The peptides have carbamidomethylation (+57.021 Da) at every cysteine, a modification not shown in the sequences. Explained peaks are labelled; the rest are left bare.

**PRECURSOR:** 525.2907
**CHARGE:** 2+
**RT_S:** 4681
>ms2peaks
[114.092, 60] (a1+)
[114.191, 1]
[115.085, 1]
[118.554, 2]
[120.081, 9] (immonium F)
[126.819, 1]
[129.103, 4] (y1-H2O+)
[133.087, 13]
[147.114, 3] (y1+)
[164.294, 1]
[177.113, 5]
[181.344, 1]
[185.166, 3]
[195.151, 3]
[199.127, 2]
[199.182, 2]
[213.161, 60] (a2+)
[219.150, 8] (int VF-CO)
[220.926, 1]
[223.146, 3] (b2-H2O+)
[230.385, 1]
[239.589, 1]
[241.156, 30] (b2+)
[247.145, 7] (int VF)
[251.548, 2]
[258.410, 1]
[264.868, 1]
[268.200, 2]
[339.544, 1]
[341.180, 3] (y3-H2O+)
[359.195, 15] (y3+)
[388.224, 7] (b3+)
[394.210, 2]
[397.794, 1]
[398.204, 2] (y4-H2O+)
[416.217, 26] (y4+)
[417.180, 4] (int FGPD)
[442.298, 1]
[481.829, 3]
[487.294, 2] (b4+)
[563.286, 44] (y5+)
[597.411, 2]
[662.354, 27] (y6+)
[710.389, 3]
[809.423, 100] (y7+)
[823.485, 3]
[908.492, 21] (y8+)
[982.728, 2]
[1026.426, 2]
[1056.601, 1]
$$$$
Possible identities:
* [Acetyl]-VVFVFGPDK - 99%
Modifications: acetylation on the N-terminus | Molecular formula: C52H76N10O13 | Monoisotopic mass: 1048.5593 Da | Precursor error: +7.2 ppm | Bonds covered: 7 of 8 | Protein: Peroxiredoxin-6 (PRDX6, P30041) | Neutral mass: 1048.567 Da

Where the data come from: The origin of the sample is Homo sapiens. The peptides come from proteins digested with trypsin. Fragmented using HCD.